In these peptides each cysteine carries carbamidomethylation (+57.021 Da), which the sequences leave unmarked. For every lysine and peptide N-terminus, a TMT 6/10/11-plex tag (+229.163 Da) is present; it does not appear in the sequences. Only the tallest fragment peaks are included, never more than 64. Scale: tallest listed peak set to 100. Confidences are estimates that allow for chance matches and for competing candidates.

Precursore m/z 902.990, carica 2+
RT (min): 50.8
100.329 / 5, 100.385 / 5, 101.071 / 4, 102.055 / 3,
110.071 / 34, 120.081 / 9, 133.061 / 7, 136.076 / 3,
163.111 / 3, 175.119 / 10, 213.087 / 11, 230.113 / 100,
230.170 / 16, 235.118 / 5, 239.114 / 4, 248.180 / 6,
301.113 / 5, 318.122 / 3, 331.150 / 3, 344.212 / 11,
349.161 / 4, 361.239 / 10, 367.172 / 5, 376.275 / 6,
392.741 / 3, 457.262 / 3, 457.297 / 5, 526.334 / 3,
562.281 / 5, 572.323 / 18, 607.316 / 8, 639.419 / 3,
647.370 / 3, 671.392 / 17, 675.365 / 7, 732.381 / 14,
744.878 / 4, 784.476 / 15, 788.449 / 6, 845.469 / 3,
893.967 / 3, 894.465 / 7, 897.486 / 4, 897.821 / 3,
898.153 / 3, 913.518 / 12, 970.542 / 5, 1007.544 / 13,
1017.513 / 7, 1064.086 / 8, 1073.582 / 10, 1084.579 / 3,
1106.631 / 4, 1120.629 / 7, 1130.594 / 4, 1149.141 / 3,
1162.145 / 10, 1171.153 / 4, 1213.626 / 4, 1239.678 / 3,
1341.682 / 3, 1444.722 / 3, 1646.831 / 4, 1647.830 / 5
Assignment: NW[+31.9898]LLGLDVVQACR
Assignment confidence: 0.90
PTMs: dioxidation on W2
Molecular formula: C76[13C]4H130N21[15N]O23S
Calculated monoisotopic mass: 1803.9504 Da
Bond coverage: 7 of 12
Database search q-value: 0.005
Protein match: Glycosyltransferase family 2 protein (E8L03_01170, A0ABX6NDF1)
Protein positions: 337-349
Measured neutral mass: 1803.965 Da
Order taken from the database: L6-D7, V8-C12
Annotation: 101.071 Q immonium, 175.119 y1, 230.170 cleaved tag, 318.122 y2-NH3, 344.212 b1, 562.281 b2, 647.370 a3, 675.365 b3, 732.381 y6, 788.449 b4, 845.469 b5, 893.967 parent-H2O²⁺, 894.465 parent-NH3²⁺, 1017.513 y9, 1073.582 b7, 1130.594 y10, 1444.722 y12-NH3

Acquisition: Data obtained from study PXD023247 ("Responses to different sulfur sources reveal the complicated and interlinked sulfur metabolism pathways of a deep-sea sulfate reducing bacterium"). Sample: Oceanidesulfovibrio marinus. Conditions of this sample: run type: fraction series; strain: CS1; material: cells. The proteins underwent trypsin digestion. Instrument: Q Exactive Plus; fragmentation: HCD.